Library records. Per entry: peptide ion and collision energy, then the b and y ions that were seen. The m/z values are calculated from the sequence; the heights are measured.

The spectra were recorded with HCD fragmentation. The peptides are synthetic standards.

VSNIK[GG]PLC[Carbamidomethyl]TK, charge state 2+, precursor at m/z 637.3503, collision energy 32
147.113 3 y1
187.108 4 b2
248.160 5 y2
301.151 15 b3
408.191 13 y3
414.235 6 b4
430.737 5 y6(2+)
487.279 9 y7(2+)
521.275 5 y4
544.300 3 y8(2+)
587.816 4 y9(2+)
618.328 100 y5
656.373 5 b5
860.466 42 y6
973.550 9 y7
1087.593 5 y8
1174.625 3 y9

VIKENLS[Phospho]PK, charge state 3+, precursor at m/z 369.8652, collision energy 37
147.113 32 y1
213.160 4 b2
244.166 100 y2
411.164 7 y3
448.218 3 y7(2+)
638.291 3 y5
767.333 5 y6
895.428 3 y7

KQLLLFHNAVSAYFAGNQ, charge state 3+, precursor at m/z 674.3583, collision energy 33
147.076 100 y1
257.161 3 b2
261.119 32 y2
318.141 12 y3
370.245 3 b3
389.178 7 y4
440.774 3 b7(2+)
483.329 4 b4
497.795 11 b8(2+)
533.314 26 b9(2+)
536.246 2 y5
582.848 19 b10(2+)
596.413 4 b5
626.364 18 b11(2+)
661.883 53 b12(2+)
743.414 45 b13(2+)
816.948 14 b14(2+)
852.467 4 b15(2+)
880.540 3 b7
880.978 2 b16(2+)
994.583 1 b8
1065.620 3 b9
1164.689 4 b10
1322.758 2 b12

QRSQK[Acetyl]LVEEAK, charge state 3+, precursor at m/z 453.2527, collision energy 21
147.113 5 y1
218.150 14 y2
250.632 3 b4(2+)
285.167 4 b2
288.155 9 y5(2+)
335.685 67 b5(2+)
344.697 6 y6(2+)
347.193 6 y3
372.199 4 b3
392.227 21 b6(2+)
429.750 8 y7(2+)
441.761 9 b7(2+)
476.235 42 y4
500.258 26 b4
506.283 4 b8(2+)
537.295 3 y9(2+)
570.804 3 b9(2+)
575.304 100 y5
615.346 7 y10(2+)
670.363 29 b5
688.388 53 y6
783.447 12 b6
858.493 8 y7
882.516 2 b7

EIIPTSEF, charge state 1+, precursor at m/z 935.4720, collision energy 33
166.086 5 y1
243.134 22 b2
295.129 6 y2
356.218 4 b3
382.161 12 y3
483.209 7 y4
580.261 100 y5
693.345 10 y6

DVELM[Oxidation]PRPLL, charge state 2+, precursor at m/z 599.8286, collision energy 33
132.102 8 y1
215.103 34 b2
245.186 6 y2
342.239 5 y3
344.145 35 b3
371.718 3 y6(2+)
428.260 2 y7(2+)
457.229 12 b4
498.340 2 y4
595.393 100 y5
604.265 2 b5
742.428 27 y6
855.512 19 y7
857.419 2 b7
984.555 17 y8

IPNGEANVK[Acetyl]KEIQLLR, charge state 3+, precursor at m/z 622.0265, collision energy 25
211.144 15 b2
450.287 10 y7(2+)
529.346 10 y4
535.340 10 y8(2+)
611.825 10 b11(2+)
642.430 10 y5
677.414 15 y11(2+)
741.936 5 y12(2+)
770.446 40 y13(2+)
771.472 15 y6
827.468 100 y14(2+)
875.994 90 y15(2+)
899.567 10 y7
965.505 5 b9